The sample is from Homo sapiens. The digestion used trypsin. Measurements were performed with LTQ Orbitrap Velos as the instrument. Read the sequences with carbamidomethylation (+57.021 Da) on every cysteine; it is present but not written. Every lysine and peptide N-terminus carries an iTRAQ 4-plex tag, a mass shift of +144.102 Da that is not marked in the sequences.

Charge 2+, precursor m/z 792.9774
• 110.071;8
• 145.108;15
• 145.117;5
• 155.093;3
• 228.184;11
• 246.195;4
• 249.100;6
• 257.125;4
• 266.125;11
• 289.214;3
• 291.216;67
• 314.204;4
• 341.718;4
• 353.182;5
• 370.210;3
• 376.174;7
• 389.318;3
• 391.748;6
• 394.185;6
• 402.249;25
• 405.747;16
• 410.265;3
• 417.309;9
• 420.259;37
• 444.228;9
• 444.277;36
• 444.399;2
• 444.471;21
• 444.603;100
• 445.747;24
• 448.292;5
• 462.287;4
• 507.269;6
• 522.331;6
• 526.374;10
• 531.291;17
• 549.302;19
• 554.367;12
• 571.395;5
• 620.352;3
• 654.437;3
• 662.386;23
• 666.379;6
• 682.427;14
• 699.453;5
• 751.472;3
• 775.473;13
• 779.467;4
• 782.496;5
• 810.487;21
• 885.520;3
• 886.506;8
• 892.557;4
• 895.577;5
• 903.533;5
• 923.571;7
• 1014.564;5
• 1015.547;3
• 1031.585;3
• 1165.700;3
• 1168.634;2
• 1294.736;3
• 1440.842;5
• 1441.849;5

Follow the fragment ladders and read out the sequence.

Charge 2+ and m/z 792.9774 put the neutral mass of the precursor at 1583.940 Da.

y series from the C-terminal end, starting value H2O + H+ (19.018):
y1 291.216: +272.198 = K(+144.10)
y2 420.259: +129.043 = E
y3 549.302: +129.043 = E
y4 662.386: +113.084 = L/I
y5 775.473: +113.087 = L/I
y6 903.533: +128.060 = Q
y7 1031.585: +128.052 = Q
Last y -> MH+ (whole peptide): 553.36 = a gap consistent with H + K(+144.10), after taking off the terminal +144.10

b ions read from the N-terminal end; the starting point is a proton (1.007):
b1 417.309: +416.302 = K(+144.10) with the terminal +144.10
b2 554.367: +137.058 = H
b3 682.427: +128.060 = Q
b4 810.487: +128.060 = Q
b5 923.571: +113.084 = L/I
b7 1165.700: +242.129 = a gap consistent with E + L/I
b8 1294.736: +129.036 = E
The whole peptide (MH+ - H2O) lies 272.20 above the last b ion, matching K(+144.10)

The peptide that matches is KHQQLLEEK, with a calculated mass of 1583.936 Da. Telling L from I takes more than these masses.

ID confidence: very high
Matched peaks: immonium H 110.071; int(QQ) 257.125; int(HQ) 266.125; y1 291.216; int(QQL) 370.210; a1 389.318; int(HQQ) 394.185; y2-H2O 402.249; b4++ 405.747; b1 417.309; y2 420.259; b5++ 462.287; int(HQQL) 507.269; a2 526.374; y3-H2O 531.291; y3 549.302; b2 554.367; a3 654.437; y4 662.386; b3 682.427; y5 775.473; b4 810.487; y6-H2O 885.520; y6-NH3 886.506; a5 895.577; y6 903.533; b5 923.571; y7-NH3 1014.564; y7 1031.585; b7 1165.700; b8 1294.736